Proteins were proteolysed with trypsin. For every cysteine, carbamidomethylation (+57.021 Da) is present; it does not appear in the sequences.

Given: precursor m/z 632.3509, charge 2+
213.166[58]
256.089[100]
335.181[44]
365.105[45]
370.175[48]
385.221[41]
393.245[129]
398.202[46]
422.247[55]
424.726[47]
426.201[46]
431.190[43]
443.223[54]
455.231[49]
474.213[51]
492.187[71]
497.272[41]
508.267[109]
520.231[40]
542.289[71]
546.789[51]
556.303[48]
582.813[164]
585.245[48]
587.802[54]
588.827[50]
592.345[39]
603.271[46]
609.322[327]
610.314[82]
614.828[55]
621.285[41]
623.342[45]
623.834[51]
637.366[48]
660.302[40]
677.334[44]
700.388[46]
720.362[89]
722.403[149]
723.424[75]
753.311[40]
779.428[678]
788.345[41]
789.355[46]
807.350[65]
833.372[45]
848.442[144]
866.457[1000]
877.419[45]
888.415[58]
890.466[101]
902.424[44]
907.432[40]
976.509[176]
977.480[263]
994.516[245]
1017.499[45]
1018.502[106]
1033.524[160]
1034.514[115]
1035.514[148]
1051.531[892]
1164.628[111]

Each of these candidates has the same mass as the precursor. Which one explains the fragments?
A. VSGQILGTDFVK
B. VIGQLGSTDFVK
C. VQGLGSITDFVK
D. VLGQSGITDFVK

D

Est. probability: 99%
Labelled peaks: y8 at 866.457, y10 at 1051.531, y7 at 779.428, y5 at 609.322, y9-NH3 at 977.480, y9 at 994.516, y9-H2O at 976.509, y11++ at 582.813, y10-H2O at 1033.524, y6 at 722.403, y10-NH3 M+1 at 1035.514, y8-H2O at 848.442, y3 at 393.245, y10-NH3 at 1034.514, y11 at 1164.628, y4 at 508.267, b10 at 1018.502, b6 at 542.289, p-NH3++ at 623.834, b7-H2O at 637.366, y8-H2O++ at 424.726, p-H2O++ at 623.342